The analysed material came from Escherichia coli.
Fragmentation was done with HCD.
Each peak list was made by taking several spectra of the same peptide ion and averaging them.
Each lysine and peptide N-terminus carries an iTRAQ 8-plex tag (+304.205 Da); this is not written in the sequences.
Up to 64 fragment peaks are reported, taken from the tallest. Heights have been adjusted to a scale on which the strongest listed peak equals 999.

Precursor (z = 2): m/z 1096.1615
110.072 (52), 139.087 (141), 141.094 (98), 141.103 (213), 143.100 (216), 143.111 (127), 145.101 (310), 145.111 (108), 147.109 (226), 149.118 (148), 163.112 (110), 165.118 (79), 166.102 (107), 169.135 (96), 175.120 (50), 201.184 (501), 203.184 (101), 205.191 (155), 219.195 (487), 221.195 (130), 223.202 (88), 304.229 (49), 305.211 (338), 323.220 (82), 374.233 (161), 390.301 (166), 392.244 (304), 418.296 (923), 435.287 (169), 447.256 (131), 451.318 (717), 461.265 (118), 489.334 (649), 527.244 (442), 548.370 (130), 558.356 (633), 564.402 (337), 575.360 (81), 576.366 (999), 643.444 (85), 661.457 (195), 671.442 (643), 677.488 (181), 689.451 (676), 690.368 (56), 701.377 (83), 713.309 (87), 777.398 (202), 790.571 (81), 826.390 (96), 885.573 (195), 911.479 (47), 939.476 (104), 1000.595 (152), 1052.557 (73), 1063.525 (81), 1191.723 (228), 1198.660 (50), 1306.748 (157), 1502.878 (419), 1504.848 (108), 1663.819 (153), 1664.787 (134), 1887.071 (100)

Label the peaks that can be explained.
451.318 y1, 564.402 y2, 677.488 y3, 790.571 y4, 1191.723 y8, 1306.748 y9, 1502.878 y11, 418.296 b1, 489.334 b2, 576.366 b3, 689.451 b4, 885.573 b6, 1000.595 b7, 558.356 b3-H2O, 671.442 b4-H2O, 390.301 a1, 548.370 a3, 661.457 a4, 305.211 whole tag

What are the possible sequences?
LASIPVN[Deamidated]GTNELIIK - 99%